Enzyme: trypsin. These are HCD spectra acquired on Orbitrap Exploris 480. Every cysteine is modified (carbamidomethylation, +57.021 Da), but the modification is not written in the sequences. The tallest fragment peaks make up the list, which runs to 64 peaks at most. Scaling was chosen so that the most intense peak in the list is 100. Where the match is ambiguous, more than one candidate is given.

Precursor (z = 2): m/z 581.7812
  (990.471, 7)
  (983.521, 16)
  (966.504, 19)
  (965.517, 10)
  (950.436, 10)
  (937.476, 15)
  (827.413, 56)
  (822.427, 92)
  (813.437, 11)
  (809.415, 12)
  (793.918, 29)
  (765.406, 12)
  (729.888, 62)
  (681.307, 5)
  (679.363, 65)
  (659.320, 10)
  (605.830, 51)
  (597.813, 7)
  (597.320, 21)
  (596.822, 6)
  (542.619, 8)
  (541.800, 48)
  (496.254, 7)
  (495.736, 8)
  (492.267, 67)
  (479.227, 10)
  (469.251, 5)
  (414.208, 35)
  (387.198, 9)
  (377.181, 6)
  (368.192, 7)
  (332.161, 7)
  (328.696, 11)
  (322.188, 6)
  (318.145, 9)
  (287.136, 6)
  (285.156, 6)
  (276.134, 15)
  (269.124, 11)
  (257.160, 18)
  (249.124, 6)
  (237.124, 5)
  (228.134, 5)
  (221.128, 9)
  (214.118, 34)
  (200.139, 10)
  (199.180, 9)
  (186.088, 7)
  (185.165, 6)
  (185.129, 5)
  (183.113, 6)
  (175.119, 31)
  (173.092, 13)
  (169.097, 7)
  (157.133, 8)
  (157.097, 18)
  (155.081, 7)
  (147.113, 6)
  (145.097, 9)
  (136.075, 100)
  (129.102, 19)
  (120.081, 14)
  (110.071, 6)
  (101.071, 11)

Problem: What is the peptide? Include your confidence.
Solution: ATYPAYFMAK (prob. 99%)

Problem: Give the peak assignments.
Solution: {"immonium F": 120.081, "y(1)-H2O+": 129.102, "immonium Y": 136.075, "a(2)+": 145.097, "y(1)+": 147.113, "b(2)-H2O+": 155.081, "b(2)+": 173.092, "y(2)-H2O+": 200.139, "b(3)-H2O+": 318.145, "y(3)-NH3+": 332.161, "y(7)++": 414.208, "y(4)-NH3+": 479.227, "y(8)++": 495.736, "y(4)+": 496.254, "y(5)+": 659.320, "int(PAYFMA)": 681.307, "y(7)+": 827.413, "y(8)+": 990.471}
Likely interfering peptide: VGGATFQVPTEIRPDR/3 at m/z 581.64, with b(2)+ 157.097, y(1)+ 175.119, b(3)+ 214.118, b(4)+ 285.156, y(3)+ 387.198, y(8)+ 983.521